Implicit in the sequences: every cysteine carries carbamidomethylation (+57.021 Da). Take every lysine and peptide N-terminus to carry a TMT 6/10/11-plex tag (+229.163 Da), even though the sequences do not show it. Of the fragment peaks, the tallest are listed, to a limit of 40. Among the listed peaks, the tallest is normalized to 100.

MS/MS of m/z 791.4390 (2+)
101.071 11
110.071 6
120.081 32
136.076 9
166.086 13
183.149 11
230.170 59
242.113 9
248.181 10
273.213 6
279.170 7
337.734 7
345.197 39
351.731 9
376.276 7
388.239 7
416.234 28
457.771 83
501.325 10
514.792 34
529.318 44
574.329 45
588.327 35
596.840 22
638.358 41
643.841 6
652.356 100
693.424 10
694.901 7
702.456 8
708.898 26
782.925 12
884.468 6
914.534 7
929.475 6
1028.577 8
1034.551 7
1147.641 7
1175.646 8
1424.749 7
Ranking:
  DKPDNFQLF 0.99
PTMs: only the fixed ones; Calculated mass: 1580.8604 Da; Share of listed intensity explained: 60%; Organism: Bos taurus; Observed mass: 1580.863 Da; Order taken from the database: P3-D4
Peak identities: [(166.086, "y1"), (279.170, "y2"), (345.197, "b1"), (702.456, "b2"), (914.534, "b4"), (457.771, "b4++"), (1028.577, "b5"), (514.792, "b5++"), (1175.646, "b6"), (588.327, "b6++"), (652.356, "b7++"), (708.898, "b8++"), (643.841, "b7-NH3++"), (782.925, "precursor-NH3++"), (101.071, "imm Q"), (120.081, "imm F"), (230.170, "intact tag")]

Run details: Source species: Bos taurus. Digestion enzyme: trypsin. Instrument for these spectra: Q Exactive.